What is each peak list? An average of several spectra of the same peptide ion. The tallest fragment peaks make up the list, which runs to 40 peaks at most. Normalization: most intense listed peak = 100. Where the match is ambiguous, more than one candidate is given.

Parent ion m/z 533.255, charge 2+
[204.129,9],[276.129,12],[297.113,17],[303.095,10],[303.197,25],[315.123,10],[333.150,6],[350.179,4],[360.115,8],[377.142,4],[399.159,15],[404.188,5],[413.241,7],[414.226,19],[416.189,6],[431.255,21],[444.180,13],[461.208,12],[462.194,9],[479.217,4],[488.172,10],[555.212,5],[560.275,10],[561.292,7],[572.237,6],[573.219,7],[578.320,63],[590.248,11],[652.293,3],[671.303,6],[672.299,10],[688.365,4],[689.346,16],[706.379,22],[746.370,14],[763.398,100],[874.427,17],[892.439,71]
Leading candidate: [Acetyl]-MEGQFQVGK - high, 99%
Mods: acetylation on the N-terminus; Formula: C46H72N12O15S; Theoretical neutral mass: 1064.4961 Da
Assigned peaks: 204.129 -> y2, 303.197 -> y3, 431.255 -> y4, 578.320 -> y5, 706.379 -> y6, 763.398 -> y7, 892.439 -> y8, 303.095 -> b2, 360.115 -> b3, 488.172 -> b4, 413.241 -> y4-18, 414.226 -> y4-17, 561.292 -> y5-17, 689.346 -> y6-17, 746.370 -> y7-17, 874.427 -> y8-18, 276.129 -> internal QF, 297.113 -> internal EGQ-18, 315.123 -> internal EGQ, 333.150 -> internal GQF, 404.188 -> internal QFQ, 461.208 -> internal GQFQ, 462.194 -> internal EGQF

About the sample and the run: Sample from Zea mays. Fragmentation technique: CID.